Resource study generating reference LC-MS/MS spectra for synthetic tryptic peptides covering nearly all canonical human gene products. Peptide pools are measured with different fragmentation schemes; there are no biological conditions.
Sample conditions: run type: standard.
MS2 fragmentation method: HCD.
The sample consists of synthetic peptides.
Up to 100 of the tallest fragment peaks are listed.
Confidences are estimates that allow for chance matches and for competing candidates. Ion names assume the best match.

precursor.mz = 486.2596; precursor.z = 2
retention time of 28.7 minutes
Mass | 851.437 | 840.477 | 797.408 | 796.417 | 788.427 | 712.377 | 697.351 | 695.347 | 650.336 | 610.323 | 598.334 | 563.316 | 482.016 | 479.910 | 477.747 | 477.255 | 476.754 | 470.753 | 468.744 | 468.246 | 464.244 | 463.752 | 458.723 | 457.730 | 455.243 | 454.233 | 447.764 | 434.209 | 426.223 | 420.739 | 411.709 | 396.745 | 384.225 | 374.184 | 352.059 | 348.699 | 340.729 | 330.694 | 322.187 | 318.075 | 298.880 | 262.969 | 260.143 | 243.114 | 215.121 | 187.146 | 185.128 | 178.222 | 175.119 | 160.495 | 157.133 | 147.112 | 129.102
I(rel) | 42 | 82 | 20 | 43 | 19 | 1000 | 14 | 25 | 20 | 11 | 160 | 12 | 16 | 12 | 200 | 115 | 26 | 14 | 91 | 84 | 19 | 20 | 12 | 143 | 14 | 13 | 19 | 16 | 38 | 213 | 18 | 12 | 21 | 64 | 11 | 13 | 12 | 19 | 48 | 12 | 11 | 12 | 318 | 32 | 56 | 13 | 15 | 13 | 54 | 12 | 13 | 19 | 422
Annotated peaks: 175.12 (y1), 322.19 (y2), 598.33 (y4), 712.38 (y5), 840.48 (y6), 420.74 (y6²⁺), 260.14 (b2), 374.18 (b3), 650.34 (b5), 797.41 (b6), 695.35 (y5-NH3), 243.11 (b2-NH3), 477.26 (precursor-H2O²⁺), 477.75 (precursor-NH3²⁺)
Potential peptides:
  MKNLYFR [0.95]
Elemental formula: C45H70N12O10S; Mass error: -1.2 ppm; Explained intensity: 63%; Cleavages seen: 5 of 6; Observed mass: 970.505 Da